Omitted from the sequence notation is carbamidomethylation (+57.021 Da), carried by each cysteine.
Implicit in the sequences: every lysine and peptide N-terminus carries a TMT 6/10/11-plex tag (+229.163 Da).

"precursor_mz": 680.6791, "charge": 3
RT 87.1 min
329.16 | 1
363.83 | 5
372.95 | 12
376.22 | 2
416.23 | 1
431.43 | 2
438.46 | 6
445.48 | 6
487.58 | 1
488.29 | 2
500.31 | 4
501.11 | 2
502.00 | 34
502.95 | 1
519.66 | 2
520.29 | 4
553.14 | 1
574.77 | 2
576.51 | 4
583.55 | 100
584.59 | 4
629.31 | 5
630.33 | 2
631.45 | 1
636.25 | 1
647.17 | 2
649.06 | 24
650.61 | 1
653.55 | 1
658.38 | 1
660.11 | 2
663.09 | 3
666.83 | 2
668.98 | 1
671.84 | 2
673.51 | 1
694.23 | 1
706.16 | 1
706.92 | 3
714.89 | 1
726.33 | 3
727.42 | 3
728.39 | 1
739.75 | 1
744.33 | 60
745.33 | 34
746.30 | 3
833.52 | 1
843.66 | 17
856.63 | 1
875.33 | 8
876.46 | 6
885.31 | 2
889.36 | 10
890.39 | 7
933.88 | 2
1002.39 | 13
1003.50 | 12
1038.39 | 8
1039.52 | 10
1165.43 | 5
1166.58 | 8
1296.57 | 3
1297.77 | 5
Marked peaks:
y7++	372.95
y5	500.31
b7++	502.00
y9++	519.66
b8++	583.55
b4	629.31
b4 M+1	630.33
y6	647.17
b9++	649.06
y7	744.33
y7 M+1	745.33
y8	875.33
y8 M+1	876.46
b6	889.36
b6 M+1	890.39
b7	1002.39
y9	1038.39
b8	1165.43
b9	1296.57
Best hit: GNIDPYIYMPFGNGPR
Confidence in the match: secure
Mods: only the fixed ones; Precursor neutral mass: 2039.015 Da

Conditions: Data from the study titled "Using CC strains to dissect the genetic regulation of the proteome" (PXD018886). Source species: Mus musculus. Sample conditions: material: liver; strain: Collaborative Cross inbred strains (mixed); mixed: 10 Collaborative Cross mice of both sexes plus pooled reference channel. Cleaved with trypsin. Fragmentation was carried out by CID, with Orbitrap Fusion Lumos as the instrument. Expect fragment mass errors of up to 0.5 m/z.